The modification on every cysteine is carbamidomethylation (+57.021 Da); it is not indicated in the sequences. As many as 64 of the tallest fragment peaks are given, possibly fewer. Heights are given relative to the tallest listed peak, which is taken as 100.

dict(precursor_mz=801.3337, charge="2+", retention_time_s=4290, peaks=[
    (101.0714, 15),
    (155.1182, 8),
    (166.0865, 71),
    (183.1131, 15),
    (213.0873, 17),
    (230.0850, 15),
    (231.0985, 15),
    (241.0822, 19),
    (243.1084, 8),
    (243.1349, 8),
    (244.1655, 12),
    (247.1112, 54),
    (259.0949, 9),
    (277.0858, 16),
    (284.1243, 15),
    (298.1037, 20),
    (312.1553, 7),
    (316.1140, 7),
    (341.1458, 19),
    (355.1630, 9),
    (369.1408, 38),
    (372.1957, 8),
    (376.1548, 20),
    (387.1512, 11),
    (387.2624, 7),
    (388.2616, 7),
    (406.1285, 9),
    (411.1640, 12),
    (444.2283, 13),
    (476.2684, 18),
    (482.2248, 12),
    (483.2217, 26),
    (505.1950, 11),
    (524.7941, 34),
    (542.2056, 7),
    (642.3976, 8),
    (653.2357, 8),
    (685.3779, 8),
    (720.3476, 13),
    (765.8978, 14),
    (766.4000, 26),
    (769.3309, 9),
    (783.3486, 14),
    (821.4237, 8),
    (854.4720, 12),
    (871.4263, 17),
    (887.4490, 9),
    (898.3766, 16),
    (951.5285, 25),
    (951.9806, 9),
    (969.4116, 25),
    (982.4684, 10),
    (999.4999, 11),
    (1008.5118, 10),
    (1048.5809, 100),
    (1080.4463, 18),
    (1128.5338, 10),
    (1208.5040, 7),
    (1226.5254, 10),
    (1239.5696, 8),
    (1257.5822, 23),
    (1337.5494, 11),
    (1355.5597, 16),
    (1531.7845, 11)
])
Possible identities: {"VM[Oxidation]EEQADLQMS[Phospho]PK": "confident"}
PTMs: oxidation on M2 and phosphorylation on S11
Elemental formula: C62H105N16O27PS2
Matched intensity: 39%
Protein: Ribosomal L1 domain-containing protein 1 (RSL1D1, A0A8V0ZD69)
Explained peaks: [(244.1655, "y2 +PK"), (411.1640, "y3 +S[Phospho]"), (542.2056, "y4 +M"), (783.3486, "y6 +LQ"), (898.3766, "y7 +D"), (969.4116, "y8 +A"), (1226.5254, "y10 +EQ"), (1355.5597, "y11 +E"), (247.1112, "b2 +VM[Oxidation]"), (376.1548, "b3 +E"), (505.1950, "b4 +E"), (444.2283, "y4-H3PO4"), (653.2357, "y5-NH3"), (685.3779, "y6-H3PO4"), (999.4999, "y9-H3PO4"), (1080.4463, "y9-NH3"), (1128.5338, "y10-H3PO4"), (1208.5040, "y10-H2O"), (1257.5822, "y11-H3PO4"), (1337.5494, "y11-H2O"), (183.1131, "b2-CH4SO"), (312.1553, "b3-CH4SO"), (769.3309, "precursor-CH4SO²⁺"), (369.1408, "internal-EEQ-H2O"), (387.1512, "internal-EEQ"), (406.1285, "internal-M[Oxidation]EE"), (101.0714, "immonium Q")]

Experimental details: Sample conditions: organism: Gallus gallus; fraction: high-pH fraction 7. Digestion protease: trypsin. Peptides were fragmented with HCD and the spectra were recorded on Q Exactive.